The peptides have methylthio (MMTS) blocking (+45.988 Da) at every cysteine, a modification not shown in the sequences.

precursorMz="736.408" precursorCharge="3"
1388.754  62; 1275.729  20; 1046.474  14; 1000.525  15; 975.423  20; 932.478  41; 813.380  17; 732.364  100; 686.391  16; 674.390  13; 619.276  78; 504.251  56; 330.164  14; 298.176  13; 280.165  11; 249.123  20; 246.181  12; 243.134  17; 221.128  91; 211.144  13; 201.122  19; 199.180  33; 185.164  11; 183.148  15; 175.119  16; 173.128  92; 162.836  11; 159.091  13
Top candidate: TFTDIIKPLFVSILDSNQR (probable, 90%)
Modifications: none; Formula: C101H163N25O30; Monoisotopic mass: 2206.1998 Da; Explained intensity: 75%; Cleavages seen: 7 of 18; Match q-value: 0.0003
Assigned peaks:
732.364 → y6+
173.128 → int(SI-CO)
221.128 → a2+
619.276 → y5+
1388.754 → y12+
504.251 → y4+
932.478 → y8+
1275.729 → b11+
249.123 → b2+
201.122 → int(SI)
175.119 → y1+
183.148 → int(PL-CO)
330.164 → int(TDI)
211.144 → int(PL)

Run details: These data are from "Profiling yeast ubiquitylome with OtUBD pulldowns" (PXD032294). The sample under study is from Saccharomyces cerevisiae. The sample: material: whole cell lysate, affinity pulldown eluate; medium: YPD; time: mid-exponential phase. Digestion: trypsin. These spectra were measured on Q Exactive.